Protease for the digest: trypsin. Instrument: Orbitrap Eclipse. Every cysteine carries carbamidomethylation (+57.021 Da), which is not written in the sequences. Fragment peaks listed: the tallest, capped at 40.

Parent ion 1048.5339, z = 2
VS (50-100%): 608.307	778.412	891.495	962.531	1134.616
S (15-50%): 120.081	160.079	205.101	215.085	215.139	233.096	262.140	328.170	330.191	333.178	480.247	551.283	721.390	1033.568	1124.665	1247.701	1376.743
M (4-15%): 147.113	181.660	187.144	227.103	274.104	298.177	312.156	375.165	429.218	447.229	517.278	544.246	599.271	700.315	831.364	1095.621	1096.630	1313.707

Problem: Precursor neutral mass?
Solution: It comes to 2095.053 Da, via (m/z − 1.00728) × 2.

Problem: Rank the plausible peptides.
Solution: MTLTDGTELTAALGIGAFADK (0.99)

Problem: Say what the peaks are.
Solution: 608.307 y6; 778.412 y8; 1134.616 y12; 891.495 y9; 962.531 y10; 1033.568 y11; 328.170 b3-18; 215.085 b2-18; 480.247 y4; 1247.701 y13; 333.178 y3; 233.096 b2; 262.140 y2; 721.390 y7; 1376.743 y14; 205.101 a2; 551.283 y5; 215.139 int TL; 120.081 imm F; 831.364 b8-18; 187.144 int TL-28; 447.229 b4; 274.104 int TDG; 147.113 y1; 544.246 b5-18; 429.218 b4-18

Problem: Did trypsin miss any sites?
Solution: No.